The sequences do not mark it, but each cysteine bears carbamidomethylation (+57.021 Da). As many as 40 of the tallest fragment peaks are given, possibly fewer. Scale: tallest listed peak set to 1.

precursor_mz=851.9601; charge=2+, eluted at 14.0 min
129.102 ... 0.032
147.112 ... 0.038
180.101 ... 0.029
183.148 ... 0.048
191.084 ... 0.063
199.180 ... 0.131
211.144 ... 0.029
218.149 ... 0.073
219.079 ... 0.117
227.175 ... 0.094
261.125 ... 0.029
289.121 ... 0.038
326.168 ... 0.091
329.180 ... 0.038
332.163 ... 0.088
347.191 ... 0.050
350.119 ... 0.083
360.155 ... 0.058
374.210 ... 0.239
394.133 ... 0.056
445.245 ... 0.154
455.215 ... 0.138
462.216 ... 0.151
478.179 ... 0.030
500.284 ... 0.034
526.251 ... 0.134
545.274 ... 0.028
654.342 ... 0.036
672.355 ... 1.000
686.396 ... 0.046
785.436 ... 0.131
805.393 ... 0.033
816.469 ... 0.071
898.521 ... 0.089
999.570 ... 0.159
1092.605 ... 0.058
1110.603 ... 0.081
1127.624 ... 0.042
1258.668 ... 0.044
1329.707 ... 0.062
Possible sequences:
1) LIM[Oxidation]AMQTLIPIDEAK, probability 99%
PTMs: oxidation on M3
Chemical formula: C75H131N17O23S2
Calculated monoisotopic mass: 1701.9045 Da
Precursor error: +0.7 ppm
Explained intensity: 90%
Bonds covered: 12 of 14
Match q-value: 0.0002
Observed mass: 1701.906 Da
Residues whose order the peaks leave open: P10-I11
Peak labels:
y6	672.36
b3	374.21
y9	999.57
b4	445.25
y4	462.22
PIDE internal	455.22
PIDEA internal	526.25
a2	199.18
y7	785.44
M[Oxidation]A internal	219.08
b2	227.18
PID internal	326.17
y8	898.52
IM[Oxidation]A internal	332.16
M[Oxidation]AM internal	350.12
b10-H2O	1110.60
y2	218.15
M[Oxidation]A-CO internal	191.08
y12	1329.71
y3	347.19
IP-CO internal	183.15
y11	1258.67
y10	1127.62
y1	147.11
y3-H2O	329.18
y6-H2O	654.34
y9²⁺	500.28
b7	805.39
y1-H2O	129.10
M[Oxidation]AMQ internal	478.18
IP internal	211.14
IM[Oxidation] internal	261.13

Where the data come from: Experimental condition: material: cells. Proteins were digested with trypsin. Acquisition was done on Orbitrap Fusion Lumos.